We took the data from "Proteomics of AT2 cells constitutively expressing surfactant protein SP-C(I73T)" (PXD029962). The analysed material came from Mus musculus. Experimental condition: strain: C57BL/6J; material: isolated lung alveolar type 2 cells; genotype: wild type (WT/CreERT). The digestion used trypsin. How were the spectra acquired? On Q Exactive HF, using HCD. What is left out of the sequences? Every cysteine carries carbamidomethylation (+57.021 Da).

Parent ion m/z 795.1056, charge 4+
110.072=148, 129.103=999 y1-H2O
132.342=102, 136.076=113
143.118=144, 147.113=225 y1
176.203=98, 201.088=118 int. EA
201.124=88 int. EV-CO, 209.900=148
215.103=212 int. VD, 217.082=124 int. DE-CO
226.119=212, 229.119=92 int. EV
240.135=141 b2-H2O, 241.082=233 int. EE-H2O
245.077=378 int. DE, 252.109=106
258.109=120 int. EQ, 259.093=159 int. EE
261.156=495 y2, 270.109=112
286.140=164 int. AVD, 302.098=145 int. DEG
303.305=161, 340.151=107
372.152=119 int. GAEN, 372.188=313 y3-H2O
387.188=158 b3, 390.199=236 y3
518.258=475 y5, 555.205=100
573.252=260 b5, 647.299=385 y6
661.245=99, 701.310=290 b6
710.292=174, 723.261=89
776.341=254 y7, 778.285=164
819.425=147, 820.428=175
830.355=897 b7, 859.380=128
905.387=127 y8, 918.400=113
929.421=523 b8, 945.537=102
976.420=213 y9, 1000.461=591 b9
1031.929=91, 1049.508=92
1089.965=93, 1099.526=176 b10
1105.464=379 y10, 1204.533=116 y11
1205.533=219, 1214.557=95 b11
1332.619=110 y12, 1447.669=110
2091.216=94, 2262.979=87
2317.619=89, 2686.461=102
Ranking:
#1 KEEGEQEVAVDEGSDENKVEAEEEGAENK (very high, 99%)
Elemental formula: C127H201N35O60; Precursor error: +5.7 ppm; Explained intensity: 72%; Backbone bonds with an ion: 19 of 28; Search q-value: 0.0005; Protein match: High mobility group nucleosome-binding domain-containing protein 5 (Hmgn5, Q9JL35); Protein positions: 363-391; Observed mass: 3176.393 Da; Stretches of unproven order: K1-E3, G4-E5, E12-N17, G25-A26